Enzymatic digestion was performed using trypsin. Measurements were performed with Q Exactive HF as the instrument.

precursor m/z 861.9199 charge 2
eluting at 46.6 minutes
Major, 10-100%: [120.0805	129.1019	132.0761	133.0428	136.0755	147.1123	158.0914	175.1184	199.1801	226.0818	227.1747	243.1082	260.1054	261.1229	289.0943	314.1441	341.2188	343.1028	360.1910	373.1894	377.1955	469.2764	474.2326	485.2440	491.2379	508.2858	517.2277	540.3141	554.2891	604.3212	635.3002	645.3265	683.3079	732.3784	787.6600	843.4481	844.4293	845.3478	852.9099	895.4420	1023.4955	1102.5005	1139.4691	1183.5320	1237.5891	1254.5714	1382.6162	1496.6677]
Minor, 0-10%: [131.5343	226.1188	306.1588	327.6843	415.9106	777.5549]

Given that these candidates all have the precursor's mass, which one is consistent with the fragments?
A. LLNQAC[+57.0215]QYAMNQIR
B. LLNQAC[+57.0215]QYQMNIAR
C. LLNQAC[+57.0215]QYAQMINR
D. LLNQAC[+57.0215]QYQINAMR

Final answer: D, LLNQAC[+57.0215]QYQINAMR. Series b and y, matched ions: 12 for A, 13 for B, 12 for C and 16 for D.

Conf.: high
Fragment ions: 175.1184 (y1), 306.1588 (y2), 377.1955 (y3), 491.2379 (y4), 604.3212 (y5), 732.3784 (y6), 895.4420 (y7), 1023.4955 (y8), 1183.5320 (y9), 1254.5714 (y10), 1382.6162 (y11), 1496.6677 (y12), 227.1747 (b2), 341.2188 (b3), 469.2764 (b4), 540.3141 (b5), 158.0914 (y1-17), 1102.5005 (b9-17), 199.1801 (a2), 852.9099 (precursor-18(2+)), 243.1082 (NQ internal), 289.0943 (C[+57.0215]Q internal), 314.1441 (NQA internal), 133.0428 (immonium C(cam)), 136.0755 (immonium Y)